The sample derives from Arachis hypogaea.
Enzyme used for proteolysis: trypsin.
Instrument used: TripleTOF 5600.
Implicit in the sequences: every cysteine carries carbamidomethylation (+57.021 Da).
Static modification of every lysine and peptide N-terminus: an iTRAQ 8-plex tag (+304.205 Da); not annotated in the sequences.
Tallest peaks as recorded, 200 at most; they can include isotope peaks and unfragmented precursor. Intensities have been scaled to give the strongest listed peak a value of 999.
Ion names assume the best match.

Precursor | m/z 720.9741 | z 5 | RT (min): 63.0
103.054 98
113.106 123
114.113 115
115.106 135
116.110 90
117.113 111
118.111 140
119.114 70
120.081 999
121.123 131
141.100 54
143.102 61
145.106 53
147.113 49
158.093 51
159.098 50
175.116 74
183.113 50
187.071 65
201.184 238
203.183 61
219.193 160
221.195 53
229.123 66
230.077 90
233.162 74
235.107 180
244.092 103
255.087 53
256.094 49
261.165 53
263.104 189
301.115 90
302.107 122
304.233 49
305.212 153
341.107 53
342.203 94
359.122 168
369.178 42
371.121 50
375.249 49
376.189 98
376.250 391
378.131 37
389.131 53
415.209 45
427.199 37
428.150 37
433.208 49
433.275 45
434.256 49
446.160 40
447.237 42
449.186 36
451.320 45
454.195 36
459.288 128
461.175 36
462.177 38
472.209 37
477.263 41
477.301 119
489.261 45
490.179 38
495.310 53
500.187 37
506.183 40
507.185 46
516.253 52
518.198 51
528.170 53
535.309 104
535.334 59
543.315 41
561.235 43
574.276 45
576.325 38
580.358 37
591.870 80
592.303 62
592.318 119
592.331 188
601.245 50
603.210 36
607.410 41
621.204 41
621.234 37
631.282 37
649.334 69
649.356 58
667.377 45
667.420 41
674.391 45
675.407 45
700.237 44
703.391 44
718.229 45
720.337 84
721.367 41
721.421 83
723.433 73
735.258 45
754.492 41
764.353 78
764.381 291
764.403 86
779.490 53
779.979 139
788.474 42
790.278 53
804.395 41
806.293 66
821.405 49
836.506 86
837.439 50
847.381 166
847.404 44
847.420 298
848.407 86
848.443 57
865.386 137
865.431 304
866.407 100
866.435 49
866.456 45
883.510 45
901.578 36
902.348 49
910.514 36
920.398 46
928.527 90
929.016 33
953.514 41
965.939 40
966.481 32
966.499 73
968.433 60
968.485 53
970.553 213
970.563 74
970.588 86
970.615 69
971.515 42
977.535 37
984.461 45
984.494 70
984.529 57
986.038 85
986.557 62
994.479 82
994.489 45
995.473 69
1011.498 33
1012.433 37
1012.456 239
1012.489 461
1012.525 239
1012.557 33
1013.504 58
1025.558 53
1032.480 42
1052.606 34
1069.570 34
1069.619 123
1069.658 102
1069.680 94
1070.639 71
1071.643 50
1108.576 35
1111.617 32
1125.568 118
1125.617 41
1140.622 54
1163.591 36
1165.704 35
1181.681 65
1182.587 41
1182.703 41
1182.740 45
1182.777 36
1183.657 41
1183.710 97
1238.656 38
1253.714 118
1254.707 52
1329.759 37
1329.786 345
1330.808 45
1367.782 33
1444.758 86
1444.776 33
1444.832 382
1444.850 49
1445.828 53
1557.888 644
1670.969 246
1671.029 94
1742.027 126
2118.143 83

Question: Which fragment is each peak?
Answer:
175.116  y1
607.410  y2
754.492  y3
970.563  y5
1069.619  y6
535.309  y6++
1182.703  y7
591.870  y7++
1329.786  y8
1444.832  y9
1557.888  y10
1670.969  y11
1742.027  y12
928.527  y13++
986.038  y14++
2118.143  y15
1238.656  y19++
376.250  b1
477.301  b2
592.331  b3
649.356  b4
764.381  b5
865.431  b6
1012.489  b7
1125.568  b8
1182.587  b9
158.093  y1-NH3
477.263  y5-NH3++
1052.606  y6-NH3
1165.704  y7-NH3
977.535  y14-NH3++
1108.576  y16-NH3++
459.288  b2-H2O
847.420  b6-H2O
848.407  b6-NH3
994.479  b7-H2O
984.494  a7
187.071  internal-GE
230.077  internal-DN
235.107  internal-DF-CO
244.092  internal-GGE
263.104  internal-DF
301.115  internal-DNA
342.203  internal-LLD
359.122  internal-GGED
376.189  internal-LDF
378.131  internal-DFD
389.131  internal-TN[Deamidated]GD
305.212  whole tag
113.106  reporter
114.113  reporter
115.106  reporter
116.110  reporter
117.113  reporter
118.111  reporter
119.114  reporter
121.123  reporter
866.435  b6 iso1
995.473  b7-H2O iso1
1445.828  y9 iso1

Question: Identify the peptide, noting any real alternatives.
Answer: ATN[Deamidated]GDTFLGGEDFDNALLDFLVSEFKR (prob. 0.99)

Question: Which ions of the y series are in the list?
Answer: y1, y2, y3, y5, y6, y7, y8, y9, y10, y11, y12, y13, y14, y15 and y19.

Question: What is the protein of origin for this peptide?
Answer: Heat shock 70 kDa protein, mitochondrial (Ahy_A10g050887, A0A445BAR6), residues 260 to 286 (other genes whose proteins hold it: 3).